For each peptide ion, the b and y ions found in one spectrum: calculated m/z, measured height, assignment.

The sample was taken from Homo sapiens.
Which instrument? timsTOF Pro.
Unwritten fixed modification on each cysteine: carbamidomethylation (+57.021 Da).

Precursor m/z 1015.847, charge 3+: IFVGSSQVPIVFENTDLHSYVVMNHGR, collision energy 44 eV
> 261.160(6602) b2
> 504.282(10000) b5
> 614.283(5000) y5
> 713.351(8867) y6
> 714.346(7549) y12(2+)
> 719.372(8774) b7
> 812.420(10000) y7
> 818.441(8774) b8
> 821.891(9907) y14(2+)
> 886.413(6602) y15(2+)
> 959.947(849) y16(2+)
> 1009.481(7549) y17(2+)
> 1062.515(6699) y9
> 1114.549(6699) y19(2+)
> 1117.560(7358) b20(2+)
> 1164.084(5942) y20(2+)
> 1228.113(4622) y21(2+)
> 1271.629(8301) y22(2+)
> 1315.145(7734) y23(2+)
> 1343.656(2830) y24(2+)
> 1393.190(4717) y25(2+)

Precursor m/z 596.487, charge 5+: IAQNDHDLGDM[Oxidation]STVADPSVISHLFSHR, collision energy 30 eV
> 399.210(5391) y3
> 427.230(6270) b4
> 454.217(4612) b8(2+)
> 540.241(2954) b10(2+)
> 546.278(10000) y4
> 591.823(5957) y10(2+)
> 640.349(8081) y11(2+)
> 659.362(3367) y5
> 697.862(4507) y12(2+)
> 733.381(6372) y13(2+)
> 782.915(3472) y14(2+)
> 796.421(5078) y6
> 883.453(5132) y7
> 907.427(3833) b8
> 964.448(466) b9
> 996.537(5234) y8
> 1079.475(2487) b10
> 1095.606(3420) y9
> 1313.543(2849) b12

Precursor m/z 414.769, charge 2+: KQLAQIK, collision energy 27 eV
> 257.161(6992) b2
> 260.197(10000) y2
> 388.255(9229) y3
> 459.293(9722) y4
> 569.341(3357) b5
> 572.377(2866) y5
> 682.425(5732) b6
> 700.435(4895) y6

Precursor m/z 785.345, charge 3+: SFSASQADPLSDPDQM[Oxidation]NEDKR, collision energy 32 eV
> 322.140(3716) b3
> 393.177(5405) b4
> 480.209(6553) b5
> 526.227(5742) y8(2+)
> 547.283(7295) y4
> 574.754(10000) y9(2+)
> 608.267(8242) b6
> 661.326(5068) y5
> 679.305(6484) b7
> 780.852(8242) y13(2+)
> 794.332(3311) b8
> 808.362(743) y6
> 838.365(4797) y14(2+)
> 873.884(8921) y15(2+)
> 937.913(3853) y16(2+)
> 981.429(7432) y17(2+)
> 1016.947(6484) y18(2+)
> 1060.464(5742) y19(2+)
> 1148.500(9863) y9

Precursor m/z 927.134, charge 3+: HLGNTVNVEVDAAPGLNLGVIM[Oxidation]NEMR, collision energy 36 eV
> 251.150(3318) b2
> 308.172(3750) b3
> 368.690(2932) b7(2+)
> 418.225(7402) b8(2+)
> 422.215(5479) b4
> 482.746(4905) b9(2+)
> 483.231(1394) y8(2+)
> 523.262(2788) b5
> 532.280(7451) b10(2+)
> 549.245(3943) y4
> 589.794(10000) b11(2+)
> 622.331(6104) b6
> 625.312(4951) b12(2+)
> 653.336(5288) y11(2+)
> 660.831(4326) b13(2+)
> 696.280(3511) y5
> 709.357(3894) b14(2+)
> 730.373(5723) y13(2+)
> 736.374(1346) b7
> 765.892(5815) y14(2+)
> 809.364(3557) y6
> 835.442(3125) b8
> 858.924(4905) y16(2+)
> 907.973(5146) b18(2+)
> 908.433(2837) y7
> 908.458(3174) y17(2+)
> 936.484(5337) b19(2+)
> 964.485(3174) b9
> 965.454(5146) y8
> 986.018(2837) b20(2+)
> 1063.553(5962) b10
> 1078.538(2068) y9
> 1079.535(4375) y20(2+)
> 1178.580(3174) b11
> 1179.593(2404) y22(2+)
> 1192.581(1298) y10
> 1249.617(1971) b12
> 1320.654(3894) b13
> 1321.667(3606) y25(2+)
> 1459.740(2549) y13
> 1530.777(5049) y14

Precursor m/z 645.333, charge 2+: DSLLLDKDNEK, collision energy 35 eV
> 276.155(7847) y2
> 316.150(4585) b3
> 429.234(4419) b4
> 505.225(10000) y4
> 633.320(4089) y5
> 748.347(8286) y6
> 861.431(4419) y7
> 974.515(6021) y8
> 1014.510(3315) b9
> 1087.599(1603) y9
> 1143.553(3425) b10

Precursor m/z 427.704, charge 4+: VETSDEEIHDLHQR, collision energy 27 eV
> 334.677(6094) y5(2+)
> 440.236(9453) y3
> 524.270(9316) y8(2+)
> 553.320(3152) y4
> 578.244(3494) b10(2+)
> 646.305(7261) y10(2+)
> 668.347(10000) y5
> 689.821(6372) y11(2+)
> 805.406(7397) y6
> 918.490(6577) y7
> 1047.533(5479) y8

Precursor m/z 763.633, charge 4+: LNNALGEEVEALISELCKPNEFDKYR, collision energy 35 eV
> 342.177(4456) b3
> 413.214(5439) b4
> 466.277(8599) y3
> 526.298(4299) b5
> 678.822(6270) y10(2+)
> 728.373(1969) y5
> 735.364(4561) y11(2+)
> 799.885(6323) y12(2+)
> 841.405(2900) b8
> 843.401(10000) y13(2+)
> 899.943(4612) y14(2+)
> 940.473(3367) b9
> 956.485(466) y15(2+)
> 992.004(3367) y16(2+)
> 992.506(2900) b18(2+)
> 1056.525(4612) y17(2+)
> 1068.511(5234) y8
> 1069.516(3628) b10
> 1170.581(1295) y19(2+)
> 1196.606(6270) y9
> 1253.637(4299) b12

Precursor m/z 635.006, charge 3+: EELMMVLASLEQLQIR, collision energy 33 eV
> 372.177(4919) b3
> 416.262(10000) y3
> 503.217(1482) b4
> 529.346(4868) y4
> 634.258(5928) b5
> 657.404(5078) y5
> 733.326(6611) b6
> 786.447(2910) y6
> 899.531(3967) y7
> 986.563(7935) y8
> 1057.600(1904) y9
> 1170.684(2856) y10

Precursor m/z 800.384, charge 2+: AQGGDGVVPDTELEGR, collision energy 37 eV
> 232.140(4656) y2
> 361.183(6206) y3
> 429.173(7012) b5
> 474.267(10000) y4
> 585.263(2644) b7
> 603.310(5688) y5
> 684.331(8564) b8
> 704.357(5688) y6
> 819.384(1840) y7
> 896.411(2413) b10
> 916.437(9653) y8
> 1015.505(2815) y9
> 1114.574(2815) y10
> 1171.595(6035) y11
> 1286.622(2874) y12
> 1400.665(3506) y14